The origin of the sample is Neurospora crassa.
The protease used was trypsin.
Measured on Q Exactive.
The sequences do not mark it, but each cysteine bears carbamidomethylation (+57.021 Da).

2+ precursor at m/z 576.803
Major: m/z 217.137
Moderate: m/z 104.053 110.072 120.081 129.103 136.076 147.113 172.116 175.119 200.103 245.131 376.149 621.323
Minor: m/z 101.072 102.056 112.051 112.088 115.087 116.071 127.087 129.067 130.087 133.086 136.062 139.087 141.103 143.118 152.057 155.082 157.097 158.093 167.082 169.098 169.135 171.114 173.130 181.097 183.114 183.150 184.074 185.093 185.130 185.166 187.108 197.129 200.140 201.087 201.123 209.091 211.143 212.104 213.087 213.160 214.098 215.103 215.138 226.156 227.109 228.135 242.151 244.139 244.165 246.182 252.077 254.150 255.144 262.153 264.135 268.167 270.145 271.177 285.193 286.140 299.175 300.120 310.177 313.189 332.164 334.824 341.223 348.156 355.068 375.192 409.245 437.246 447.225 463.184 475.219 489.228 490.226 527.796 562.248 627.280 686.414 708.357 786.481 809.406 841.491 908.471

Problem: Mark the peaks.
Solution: {"immonium M": 104.053, "y1-H2O": 129.103, "y1-NH3": 130.087, "immonium Y": 136.076, "y1": 147.113, "a2": 217.137, "b2": 245.131, "y2": 246.182, "TSP internal": 286.140, "SPD internal": 300.120, "PDY internal": 376.149, "y3": 409.245, "SPDY internal": 463.184, "PDYV internal": 475.219, "y5": 621.323, "y6": 708.357, "y7": 809.406, "y8": 908.471}

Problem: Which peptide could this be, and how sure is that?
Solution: MIVTSPDYVK (prob. 99%)

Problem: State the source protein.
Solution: homocitrate synthase (lys-5, V5IKX8), residues 275 to 284.

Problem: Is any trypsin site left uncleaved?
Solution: No missed sites.